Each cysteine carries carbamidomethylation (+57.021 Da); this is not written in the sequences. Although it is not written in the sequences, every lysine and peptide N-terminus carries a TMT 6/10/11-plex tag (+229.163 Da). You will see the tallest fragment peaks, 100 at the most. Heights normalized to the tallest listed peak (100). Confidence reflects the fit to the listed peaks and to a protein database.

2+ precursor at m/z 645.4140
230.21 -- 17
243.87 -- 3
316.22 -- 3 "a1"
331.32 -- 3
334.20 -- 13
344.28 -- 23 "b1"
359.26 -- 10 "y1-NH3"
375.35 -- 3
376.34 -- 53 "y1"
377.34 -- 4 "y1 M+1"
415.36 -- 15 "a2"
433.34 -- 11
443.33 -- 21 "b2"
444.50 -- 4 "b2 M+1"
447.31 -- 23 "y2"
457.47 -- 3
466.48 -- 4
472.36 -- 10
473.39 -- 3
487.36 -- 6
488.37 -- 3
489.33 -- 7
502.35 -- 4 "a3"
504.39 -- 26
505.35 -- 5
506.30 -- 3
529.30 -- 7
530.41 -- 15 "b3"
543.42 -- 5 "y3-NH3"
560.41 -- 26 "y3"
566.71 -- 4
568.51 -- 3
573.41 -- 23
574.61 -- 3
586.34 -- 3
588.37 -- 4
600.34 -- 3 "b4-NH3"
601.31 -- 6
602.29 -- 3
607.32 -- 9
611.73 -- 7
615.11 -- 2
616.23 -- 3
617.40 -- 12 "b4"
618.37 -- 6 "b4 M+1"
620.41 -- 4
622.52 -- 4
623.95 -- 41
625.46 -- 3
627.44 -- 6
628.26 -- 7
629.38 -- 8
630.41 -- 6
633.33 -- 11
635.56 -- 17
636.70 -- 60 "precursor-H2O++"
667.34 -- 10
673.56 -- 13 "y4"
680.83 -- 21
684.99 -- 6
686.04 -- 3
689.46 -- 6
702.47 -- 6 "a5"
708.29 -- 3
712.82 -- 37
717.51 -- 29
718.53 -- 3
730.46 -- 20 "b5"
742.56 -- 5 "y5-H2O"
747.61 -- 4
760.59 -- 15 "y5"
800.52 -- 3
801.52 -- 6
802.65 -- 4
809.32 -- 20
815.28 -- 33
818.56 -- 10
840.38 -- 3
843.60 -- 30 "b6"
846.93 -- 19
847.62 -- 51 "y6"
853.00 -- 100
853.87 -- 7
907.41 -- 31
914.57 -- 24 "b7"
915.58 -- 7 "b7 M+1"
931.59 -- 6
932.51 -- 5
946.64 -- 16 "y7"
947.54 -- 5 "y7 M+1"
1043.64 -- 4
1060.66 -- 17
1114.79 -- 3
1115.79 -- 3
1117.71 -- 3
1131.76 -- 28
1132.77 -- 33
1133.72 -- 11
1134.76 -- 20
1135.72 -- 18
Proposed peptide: NVSSLLAK - almost certain
Modifications: only the fixed ones | Error: +1.1 ppm | Intensity explained: 37% | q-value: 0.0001 | Protein's organism: Homo sapiens | Measured neutral mass: 1288.813 Da | Residues whose order the peaks leave open: none

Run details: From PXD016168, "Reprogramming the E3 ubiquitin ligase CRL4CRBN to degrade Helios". The biological material was derived from Homo sapiens. Sample conditions: run type: fraction series; strain: Jurkat; material: cells; health: T-cell acute lymphoblastic leukemia cell line; time: 4 hours; tmt channels: vehicle (DMSO) x3, ALV1 1 µM, ALV2 1 µM; fraction: 19. Proteins were digested with trypsin. Instrument: Orbitrap Fusion Lumos, CID. Fragment tolerance: 0.5 m/z.